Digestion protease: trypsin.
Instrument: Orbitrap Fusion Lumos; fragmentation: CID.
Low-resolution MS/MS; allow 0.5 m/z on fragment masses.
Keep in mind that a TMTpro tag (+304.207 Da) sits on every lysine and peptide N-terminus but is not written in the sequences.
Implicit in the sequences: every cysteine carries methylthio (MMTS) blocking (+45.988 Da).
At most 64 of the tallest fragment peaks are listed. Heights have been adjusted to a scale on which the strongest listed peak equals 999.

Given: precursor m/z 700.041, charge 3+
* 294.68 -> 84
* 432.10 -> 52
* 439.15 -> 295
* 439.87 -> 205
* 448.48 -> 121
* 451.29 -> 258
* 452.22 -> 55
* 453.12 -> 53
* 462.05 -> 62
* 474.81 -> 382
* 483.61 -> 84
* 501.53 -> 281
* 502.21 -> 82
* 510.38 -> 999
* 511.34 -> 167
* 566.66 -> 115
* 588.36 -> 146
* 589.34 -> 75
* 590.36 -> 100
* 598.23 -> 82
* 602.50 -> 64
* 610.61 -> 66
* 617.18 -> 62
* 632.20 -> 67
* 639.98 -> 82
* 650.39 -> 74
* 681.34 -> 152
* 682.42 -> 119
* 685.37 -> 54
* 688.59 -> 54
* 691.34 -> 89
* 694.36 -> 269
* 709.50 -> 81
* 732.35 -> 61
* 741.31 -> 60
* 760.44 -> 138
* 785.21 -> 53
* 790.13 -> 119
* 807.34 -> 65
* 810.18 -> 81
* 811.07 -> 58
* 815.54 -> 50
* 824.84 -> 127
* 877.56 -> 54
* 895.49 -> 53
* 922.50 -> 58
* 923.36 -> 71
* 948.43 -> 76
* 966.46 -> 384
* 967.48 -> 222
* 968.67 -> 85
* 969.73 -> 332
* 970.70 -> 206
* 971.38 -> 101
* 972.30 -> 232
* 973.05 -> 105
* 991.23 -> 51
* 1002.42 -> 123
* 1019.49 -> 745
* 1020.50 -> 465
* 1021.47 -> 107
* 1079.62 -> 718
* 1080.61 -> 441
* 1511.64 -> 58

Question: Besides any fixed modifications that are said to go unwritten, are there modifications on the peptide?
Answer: The answer is no.

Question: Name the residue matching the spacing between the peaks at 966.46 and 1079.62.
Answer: Spacing 113.16 -> leucine or isoleucine (L/I), residue mass 113.08.

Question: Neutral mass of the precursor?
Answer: The value is 2097.101 Da, the product of (m/z − 1.00728) and 3.

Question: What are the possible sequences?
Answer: NFDLTAIPCANHK (prob. 0.99)

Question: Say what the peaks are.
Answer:
y6++	510.38
y6+	1019.49
b7+	1079.62
y6+ 13C	1020.50
b7+ 13C	1080.61
b6+	966.46
b6-H2O++	474.81
prec-H2O+++	694.36
y1+	451.29
b6+ 13C	967.48
b3+	681.34
y2+	588.36
b12++	824.84
y6-NH3+	1002.42
y7++	566.66
y2++	294.68
b6++	483.61
y10++	709.50
b6-H2O+	948.43
y2+ 13C	589.34
y8++	602.50
y5+	922.50
y1+ 13C	452.22
y3-NH3+	685.37
b5-H2O+	877.56
b5+	895.49
b12-H2O++	815.54